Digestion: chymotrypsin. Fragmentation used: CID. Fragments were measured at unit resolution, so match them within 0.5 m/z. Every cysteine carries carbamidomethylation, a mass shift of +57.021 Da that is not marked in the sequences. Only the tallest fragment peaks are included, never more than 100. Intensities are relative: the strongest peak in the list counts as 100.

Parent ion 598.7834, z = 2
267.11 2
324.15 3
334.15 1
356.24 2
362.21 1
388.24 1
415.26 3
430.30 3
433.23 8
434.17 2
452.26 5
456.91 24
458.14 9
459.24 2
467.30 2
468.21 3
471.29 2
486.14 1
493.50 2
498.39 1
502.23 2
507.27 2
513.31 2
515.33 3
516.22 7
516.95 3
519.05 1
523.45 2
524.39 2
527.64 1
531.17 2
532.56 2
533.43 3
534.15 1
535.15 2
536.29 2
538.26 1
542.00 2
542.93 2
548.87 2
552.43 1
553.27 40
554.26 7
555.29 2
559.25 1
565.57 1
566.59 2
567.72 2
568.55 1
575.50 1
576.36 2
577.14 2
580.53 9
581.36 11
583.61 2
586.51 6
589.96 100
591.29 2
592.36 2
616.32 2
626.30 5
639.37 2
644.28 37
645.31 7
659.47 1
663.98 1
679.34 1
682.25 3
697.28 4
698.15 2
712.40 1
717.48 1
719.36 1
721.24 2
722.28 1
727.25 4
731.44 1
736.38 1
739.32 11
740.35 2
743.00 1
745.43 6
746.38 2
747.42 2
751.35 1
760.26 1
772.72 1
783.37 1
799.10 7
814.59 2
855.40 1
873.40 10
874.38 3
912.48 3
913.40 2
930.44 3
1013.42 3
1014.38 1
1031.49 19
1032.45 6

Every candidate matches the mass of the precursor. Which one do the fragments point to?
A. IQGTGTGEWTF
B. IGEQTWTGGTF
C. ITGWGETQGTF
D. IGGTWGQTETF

(C)
Matched ions (b and y): 6 for A, 5 for B, 13 for C and 5 for D.

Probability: 0.99
Assigned peaks:
324.15: y3
430.30: a4
452.26: y4
515.33: b5
535.15: y5-H2O
553.27: y5
554.26: y5 isotope
589.96: parent-H2O^2
626.30: b6-H2O
644.28: b6
645.31: b6 isotope
682.25: y6
727.25: b7-H2O
739.32: y7
740.35: y7 isotope
745.43: b7
746.38: b7 isotope
873.40: b8
874.38: b8 isotope
912.48: b9-H2O
930.44: b9
1013.42: b10-H2O
1014.38: b10-H2O isotope
1031.49: b10
1032.45: b10 isotope